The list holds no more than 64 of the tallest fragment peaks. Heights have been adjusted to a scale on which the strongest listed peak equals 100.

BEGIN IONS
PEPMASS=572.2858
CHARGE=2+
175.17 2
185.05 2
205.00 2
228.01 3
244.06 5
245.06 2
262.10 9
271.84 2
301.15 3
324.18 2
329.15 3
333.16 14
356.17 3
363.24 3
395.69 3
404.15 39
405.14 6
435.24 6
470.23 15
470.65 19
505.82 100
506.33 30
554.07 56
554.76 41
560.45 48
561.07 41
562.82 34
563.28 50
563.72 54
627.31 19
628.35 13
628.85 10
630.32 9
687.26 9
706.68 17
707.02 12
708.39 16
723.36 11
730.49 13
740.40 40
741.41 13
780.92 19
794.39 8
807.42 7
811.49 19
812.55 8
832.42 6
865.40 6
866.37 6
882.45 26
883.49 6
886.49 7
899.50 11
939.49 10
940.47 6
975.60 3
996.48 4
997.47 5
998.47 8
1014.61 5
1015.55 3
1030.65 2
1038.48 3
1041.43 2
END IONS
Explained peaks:
  205.00 y2
  244.06 y3-H2O
  262.10 y3
  301.15 a3
  329.15 b3
  333.16 y4
  404.15 y5
  405.14 y5 isotope
  563.72 p-H2O 2+
  627.31 b6
  630.32 y7
  723.36 b7-NH3
  740.40 b7
  741.41 b7 isotope
  794.39 b8-NH3
  811.49 b8
  812.55 b8 isotope
  865.40 b9-NH3
  882.45 b9
  883.49 b9 isotope
  886.49 y10
  939.49 b10
  940.47 b10 isotope
  996.48 y11-H2O
  997.47 y11-NH3
  1014.61 y11
  1015.55 y11 isotope
Best hit: EQAANLIAAGAD - 98%
Modified residues: none | Elemental formula: C47H78N14O19 | Share of listed intensity explained: 36% | Bond coverage: 9 of 11 | Precursor neutral mass: 1142.557 Da | Specificity: one end was not made by the enzyme

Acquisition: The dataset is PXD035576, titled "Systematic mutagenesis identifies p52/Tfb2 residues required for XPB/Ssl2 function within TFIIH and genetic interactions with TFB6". The sample originates from Saccharomyces cerevisiae. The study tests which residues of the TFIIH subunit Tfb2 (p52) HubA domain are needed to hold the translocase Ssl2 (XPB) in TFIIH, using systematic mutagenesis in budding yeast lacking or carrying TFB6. Experimental condition: material: Rad3-protein A immunoprecipitate (TFIIH) from whole-cell extract; medium: CSM minus leucine; extract: IgG pull-down, TEV elution, trypsin digest. Proteolysis: trypsin. Spectrometer: Orbitrap Eclipse. Fragment masses are of low resolution, good to about 0.5 m/z.